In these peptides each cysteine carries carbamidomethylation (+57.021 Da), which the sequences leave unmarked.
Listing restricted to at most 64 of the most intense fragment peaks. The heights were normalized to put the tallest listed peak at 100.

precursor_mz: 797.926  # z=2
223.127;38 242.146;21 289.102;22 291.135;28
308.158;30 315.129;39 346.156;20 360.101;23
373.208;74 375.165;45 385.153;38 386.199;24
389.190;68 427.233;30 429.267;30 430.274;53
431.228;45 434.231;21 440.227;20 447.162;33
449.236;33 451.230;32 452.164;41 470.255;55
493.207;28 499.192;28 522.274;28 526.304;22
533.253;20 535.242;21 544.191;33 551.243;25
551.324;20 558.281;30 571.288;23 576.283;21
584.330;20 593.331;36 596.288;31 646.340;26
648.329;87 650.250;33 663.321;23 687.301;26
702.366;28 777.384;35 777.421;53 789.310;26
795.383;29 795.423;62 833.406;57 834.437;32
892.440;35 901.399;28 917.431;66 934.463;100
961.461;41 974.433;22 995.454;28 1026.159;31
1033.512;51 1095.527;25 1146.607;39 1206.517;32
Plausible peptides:
* ISTFLVTNAQFPEK [strong]
Modified residues: none | Elemental formula: C74H115N17O22 | Monoisotopic mass: 1593.8403 Da | Observed mass: 1593.837 Da | Residues the ladder does not order: I1-F4, N8-A9, Q10-F11, P12-K14
Peaks accounted for:
* 373.21 = y3+
* 386.20 = internal VTNA
* 431.23 = b4-H2O+
* 449.24 = b4+
* 648.33 = y5+
* 833.41 = y7+
* 917.43 = y8-NH3+
* 934.46 = y8+
* 1033.51 = y9+
* 1146.61 = y10+

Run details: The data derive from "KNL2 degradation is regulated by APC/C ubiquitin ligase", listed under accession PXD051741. The origin of the sample is Arabidopsis thaliana. The sample: extract: IgG bead affinity purification, in-gel tryptic digest. Digestion of the proteins employed trypsin. These spectra were measured on maXis.